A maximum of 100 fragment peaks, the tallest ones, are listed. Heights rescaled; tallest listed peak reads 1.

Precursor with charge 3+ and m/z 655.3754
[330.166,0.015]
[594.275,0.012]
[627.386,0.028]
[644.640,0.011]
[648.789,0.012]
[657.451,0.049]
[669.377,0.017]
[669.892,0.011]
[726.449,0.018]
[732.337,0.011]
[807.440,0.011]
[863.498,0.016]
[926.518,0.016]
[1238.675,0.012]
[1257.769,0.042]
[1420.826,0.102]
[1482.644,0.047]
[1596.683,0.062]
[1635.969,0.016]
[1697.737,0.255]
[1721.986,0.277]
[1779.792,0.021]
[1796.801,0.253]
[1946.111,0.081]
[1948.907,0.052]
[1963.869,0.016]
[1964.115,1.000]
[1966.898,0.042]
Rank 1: LESK(hib)YAPLHLVPLIER
Certainty: about even
Fragment assignments: 330.166: b3; 594.275: internal-ESK(hib)Y; 627.386: y5; 669.377: b11²⁺; 726.449: y6; 1238.675: b10; 1257.769: y11; 1420.826: y12; 1721.986: y14; 1964.115: prec

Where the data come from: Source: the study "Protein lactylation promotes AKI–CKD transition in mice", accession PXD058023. Sample species: Mus musculus. Recorded for this sample: material: kidney. The sample was digested using trypsin. MS used: timsTOF Pro. These are deconvoluted peaks, so an ion of higher charge, the precursor included, can appear at its 1+ m/z.